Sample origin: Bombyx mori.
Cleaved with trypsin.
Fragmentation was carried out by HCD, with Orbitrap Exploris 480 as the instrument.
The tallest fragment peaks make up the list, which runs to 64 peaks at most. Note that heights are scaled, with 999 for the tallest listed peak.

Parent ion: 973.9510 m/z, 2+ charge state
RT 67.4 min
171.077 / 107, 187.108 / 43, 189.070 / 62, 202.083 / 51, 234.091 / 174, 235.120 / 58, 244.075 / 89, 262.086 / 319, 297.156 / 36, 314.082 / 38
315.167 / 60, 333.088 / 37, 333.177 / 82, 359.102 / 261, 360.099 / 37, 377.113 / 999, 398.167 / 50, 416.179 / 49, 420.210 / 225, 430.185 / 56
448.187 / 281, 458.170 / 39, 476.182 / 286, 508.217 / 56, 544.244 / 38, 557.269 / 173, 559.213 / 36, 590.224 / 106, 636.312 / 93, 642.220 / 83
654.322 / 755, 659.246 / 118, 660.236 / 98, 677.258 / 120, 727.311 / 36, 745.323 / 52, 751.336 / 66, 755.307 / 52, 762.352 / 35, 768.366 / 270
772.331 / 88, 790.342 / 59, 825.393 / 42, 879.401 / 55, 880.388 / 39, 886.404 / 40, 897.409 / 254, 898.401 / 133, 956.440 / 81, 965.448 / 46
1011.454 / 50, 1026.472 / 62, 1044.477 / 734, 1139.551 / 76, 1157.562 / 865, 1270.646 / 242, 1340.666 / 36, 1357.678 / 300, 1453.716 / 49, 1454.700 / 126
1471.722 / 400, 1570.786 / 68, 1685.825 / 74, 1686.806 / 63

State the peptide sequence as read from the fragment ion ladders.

Precursor record: m/z 973.9510 | charge 2+ | neutral mass 1945.887 Da.

From the C-terminus, the y series, with water plus one proton (19.018) as its origin:
y? 333.177: +314.159 = a gap that may be K + W (this step gives no order)
y? 420.210: +87.033 = S
y? 557.269: +137.059 = H
y? 654.322: +97.053 = P
y? 768.366: +114.044 = N
y? 897.409: +129.043 = E
y? 1044.477: +147.068 = F
y? 1157.562: +113.085 = L/I
y? 1270.646: +113.084 = L/I
y? 1357.678: +87.032 = S
y? 1471.722: +114.044 = N
y? 1570.786: +99.064 = V
y? 1685.825: +115.039 = D
MH+ - last y ion: 261.07 = a gap that may be C(+57.02) + T, or M(+15.99) + N (this step gives no order)

For the b series, read from the N-terminus and start from a proton (1.007):
b2 262.086: +261.079 = a gap that may be C(+57.02) + T, or M(+15.99) + N (this step gives no order)
b3 377.113: +115.027 = D
b4 476.182: +99.069 = V
b5 590.224: +114.042 = N
b6 677.258: +87.034 = S
b7 790.342: +113.084 = L/I

Combined: <gap 261.079>DVNSLLFENPHS<gap 314.159>. These steps give only the mass of each gap. Mass does not tell L from I, so L stands for either.

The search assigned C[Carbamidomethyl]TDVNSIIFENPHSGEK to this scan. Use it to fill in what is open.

261.079 = C[Carbamidomethyl]T (calculated 261.078)
314.159 = GEK (calculated 314.159)
Peptide mass: 1945.884 Da (calculated).

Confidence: almost certain
Peak annotations:
| m/z | ion |
|---|---|
| 377.113 | b3+ |
| 1157.562 | y10+ |
| 654.322 | y6+ |
| 1044.477 | y9+ |
| 1471.722 | y13+ |
| 262.086 | b2+ |
| 1357.678 | y12+ |
| 476.182 | b4+ |
| 448.187 | a4+ |
| 768.366 | y7+ |
| 359.102 | b3-H2O+ |
| 897.409 | y8+ |
| 1270.646 | y11+ |
| 420.210 | y4+ |
| 234.091 | a2+ |
| 557.269 | y5+ |
| 1454.700 | y13-NH3+ |
| 677.258 | b6+ |
| 659.246 | b6-H2O+ |
| 590.224 | b5+ |
| 660.236 | b6-NH3+ |
| 636.312 | y6-H2O+ |
| 244.075 | b2-H2O+ |
| 772.331 | b7-H2O+ |
| 333.177 | y3+ |
| 1139.551 | y10-H2O+ |
| 1685.825 | y15+ |
| 1570.786 | y14+ |
| 751.336 | y7-NH3+ |
| 1026.472 | y9-H2O+ |
| 315.167 | y3-H2O+ |
| 790.342 | b7+ |
| 235.120 | int. PH |
| 508.217 | int. PHSGE |
| 879.401 | y8-H2O+ |
| 202.083 | int. NS |
| 1453.716 | y13-H2O+ |
| 416.179 | int. DVNS |
| 886.404 | b8-NH3+ |
| 880.388 | y8-NH3+ |
| 458.170 | b4-H2O+ |
| 762.352 | a7+ |